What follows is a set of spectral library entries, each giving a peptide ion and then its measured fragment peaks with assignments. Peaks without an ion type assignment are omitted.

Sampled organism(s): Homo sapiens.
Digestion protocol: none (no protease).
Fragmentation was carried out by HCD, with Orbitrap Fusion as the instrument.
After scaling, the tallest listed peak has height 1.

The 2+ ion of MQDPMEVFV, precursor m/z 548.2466
84.044	0.026 [immonium E-H2O]
102.055	0.034 [immonium E]
104.053	0.082 [immonium M]
118.086	0.141 [y1]
120.081	1.000 [immonium F]
201.105	0.060 [int(PM-CO)]
213.087	0.022 [int(DP)]
229.100	0.074 [int(PM)]
244.093	0.033 [int(QD)]
247.144	0.030 [y2-H2O]
260.106	0.031 [b2]
261.090	0.026 [int(ME)]
265.155	0.329 [y2]
344.127	0.026 [int(DPM)]
358.143	0.122 [int(PME)]
360.159	0.020 [int(MEV)]
364.223	0.027 [y3]
375.133	0.069 [b3]
457.211	0.066 [int(PMEV)]
472.186	0.020 [b4]
473.170	0.059 [int(DPME)]
603.228	0.042 [b5]
732.269	0.225 [b6]
813.323	0.023 [b7-H2O]
831.337	0.659 [b7]
978.405	0.144 [b8]
Assignment confidence: high

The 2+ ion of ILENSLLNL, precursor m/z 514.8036
86.096	1.000 [immonium L/I]
87.055	0.052 [immonium N]
132.102	0.280 [y1]
173.128	0.048 [int(SL-CO)]
199.181	0.086 [a2]
201.124	0.058 [int(SL)]
227.176	0.069 [b2]
228.134	0.048 [y2-H2O]
229.118	0.065 [y2-NH3]
246.145	0.150 [y2]
506.293	0.041 [parent-NH3++]
539.283	0.036 [b5-H2O]
557.293	0.065 [b5]
652.367	0.038 [b6-H2O]
670.377	0.096 [b6]
766.435	0.058 [b7-NH3]
783.461	0.073 [b7]
880.479	0.041 [b8-NH3]
897.508	0.053 [b8]
898.492	0.083 [y8-NH3]
Assignment confidence: high

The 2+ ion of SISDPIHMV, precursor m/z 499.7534
86.096	0.329 [immonium L/I]
104.053	0.018 [immonium M]
110.071	0.209 [immonium H]
118.086	0.045 [y1]
173.129	1.000 [a2]
201.124	0.315 [b2]
249.127	0.021 [y2]
251.150	0.025 [int(IH)]
269.107	0.089 [int(HM)]
288.156	0.033 [b3]
300.119	0.027 [int(SDP)]
348.203	0.067 [int(PIH)]
386.186	0.152 [y3]
403.183	0.036 [b4]
479.246	0.018 [int(PIHM)]
490.748	0.051 [parent-H2O++]
596.323	0.179 [y5]
711.349	0.057 [y6]
798.381	0.674 [y7]
Assignment confidence: high

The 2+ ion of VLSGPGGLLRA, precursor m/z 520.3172
86.096	0.745 [immonium L/I]
185.165	0.449 [a2]
199.181	0.100 [int(LL-CO)]
212.103	0.041 [int(GPG)]
213.160	0.275 [b2]
227.176	0.056 [int(LL)]
228.134	0.037 [int(GGL)]
300.192	0.048 [b3]
342.214	0.169 [y7++]
414.241	0.091 [y9++]
511.312	0.141 [parent-H2O++]
529.347	0.061 [y5]
586.368	0.151 [y6]
683.421	0.238 [y7]
740.442	0.232 [y8]
827.474	1.000 [y9]
940.557	0.067 [y10]
Assignment confidence: high